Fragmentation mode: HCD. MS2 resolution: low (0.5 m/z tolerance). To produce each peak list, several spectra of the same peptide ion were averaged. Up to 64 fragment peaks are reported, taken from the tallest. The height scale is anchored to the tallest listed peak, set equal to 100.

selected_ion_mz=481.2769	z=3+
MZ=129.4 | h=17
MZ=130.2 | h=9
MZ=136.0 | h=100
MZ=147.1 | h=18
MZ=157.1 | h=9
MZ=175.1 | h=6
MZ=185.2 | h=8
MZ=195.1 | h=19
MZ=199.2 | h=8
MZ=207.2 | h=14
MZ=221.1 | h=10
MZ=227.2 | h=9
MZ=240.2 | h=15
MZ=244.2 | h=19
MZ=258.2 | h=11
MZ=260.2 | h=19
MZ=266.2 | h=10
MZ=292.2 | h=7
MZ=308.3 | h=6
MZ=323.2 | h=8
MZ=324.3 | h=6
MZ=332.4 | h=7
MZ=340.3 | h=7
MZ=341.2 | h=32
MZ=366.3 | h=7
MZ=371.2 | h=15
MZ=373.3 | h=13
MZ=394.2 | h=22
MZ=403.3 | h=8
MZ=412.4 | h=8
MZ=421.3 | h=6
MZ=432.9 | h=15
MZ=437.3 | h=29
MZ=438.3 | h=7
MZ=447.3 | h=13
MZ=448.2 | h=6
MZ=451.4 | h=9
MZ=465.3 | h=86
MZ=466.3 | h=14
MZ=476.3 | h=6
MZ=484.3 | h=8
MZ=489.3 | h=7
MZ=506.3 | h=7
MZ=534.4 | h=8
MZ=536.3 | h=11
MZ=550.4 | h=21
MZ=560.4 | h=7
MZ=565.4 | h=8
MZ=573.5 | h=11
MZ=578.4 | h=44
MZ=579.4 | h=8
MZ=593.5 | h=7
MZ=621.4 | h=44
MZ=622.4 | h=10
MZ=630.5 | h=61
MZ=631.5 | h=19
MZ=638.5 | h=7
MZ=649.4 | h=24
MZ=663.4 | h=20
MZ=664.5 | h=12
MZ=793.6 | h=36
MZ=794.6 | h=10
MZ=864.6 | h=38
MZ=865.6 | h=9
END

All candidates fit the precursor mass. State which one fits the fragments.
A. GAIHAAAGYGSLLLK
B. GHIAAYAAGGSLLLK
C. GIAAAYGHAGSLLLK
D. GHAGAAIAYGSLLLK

D. The b and y ions that match come to 9 for A, 8 for B, 9 for C and 18 for D.

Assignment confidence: very high, 99%
Fragment annotation:
- y1+, 147.1
- y2+, 260.2
- y3+, 373.3
- y5+, 573.5
- y6+, 630.5
- y7+, 793.6
- y8+, 864.6
- y8++, 432.9
- y9++, 489.3
- b2+, 195.1
- b3+, 266.2
- b4+, 323.2
- b5+, 394.2
- b6+, 465.3
- b7+, 578.4
- b8+, 649.4
- b6-H2O+, 447.3
- a5+, 366.3
- a6+, 437.3
- imm. Y, 136.0
- b6+ iso1, 466.3
- b7+ iso1, 579.4
- y6+ iso1, 631.5
- y7+ iso1, 794.6
- y8+ iso1, 865.6